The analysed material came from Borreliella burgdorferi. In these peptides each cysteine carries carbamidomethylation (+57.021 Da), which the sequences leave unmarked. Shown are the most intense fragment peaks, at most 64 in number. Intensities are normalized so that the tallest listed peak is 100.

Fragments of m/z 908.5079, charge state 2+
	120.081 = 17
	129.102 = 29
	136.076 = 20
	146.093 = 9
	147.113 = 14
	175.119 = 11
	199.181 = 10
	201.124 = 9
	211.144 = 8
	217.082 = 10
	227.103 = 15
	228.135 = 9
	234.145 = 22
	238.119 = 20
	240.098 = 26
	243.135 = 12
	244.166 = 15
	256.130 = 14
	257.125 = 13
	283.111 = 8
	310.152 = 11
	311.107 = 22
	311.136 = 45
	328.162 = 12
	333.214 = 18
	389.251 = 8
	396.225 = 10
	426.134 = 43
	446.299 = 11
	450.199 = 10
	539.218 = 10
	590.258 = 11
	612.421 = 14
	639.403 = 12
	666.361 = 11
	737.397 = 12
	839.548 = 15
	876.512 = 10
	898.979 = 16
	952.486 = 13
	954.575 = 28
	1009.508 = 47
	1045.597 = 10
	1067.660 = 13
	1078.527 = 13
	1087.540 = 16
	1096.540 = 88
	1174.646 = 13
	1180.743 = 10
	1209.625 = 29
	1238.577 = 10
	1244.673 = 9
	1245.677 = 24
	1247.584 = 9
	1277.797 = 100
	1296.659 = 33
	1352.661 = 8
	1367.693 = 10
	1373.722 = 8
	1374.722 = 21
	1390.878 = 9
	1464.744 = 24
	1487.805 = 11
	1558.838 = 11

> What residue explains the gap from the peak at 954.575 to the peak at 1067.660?
A gap of 113.085 fits leucine or isoleucine (L/I), residue mass 113.084.

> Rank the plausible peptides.
M(ox)YDLPLIDNLPVIKR
Match probability: 0.99

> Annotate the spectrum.
- 175.119: y1
- 612.421: y5
- 839.548: y7
- 954.575: y8
- 1067.660: y9
- 1180.743: y10
- 1277.797: y11
- 639.403: y11²⁺
- 1390.878: y12
- 311.107: b2
- 426.134: b3
- 539.218: b4
- 283.111: a2
- 876.512: prec-CH4SO²⁺
- 136.076: immonium Y

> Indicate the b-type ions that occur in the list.
b2, b3 and b4.

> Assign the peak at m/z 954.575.
The peak at m/z 954.575 is assigned to y8, which represents the last 8 residues (DNLPVIKR), charge 1+.

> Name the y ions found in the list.
y1, y5, y7, y8, y9, y10, y11 and y12.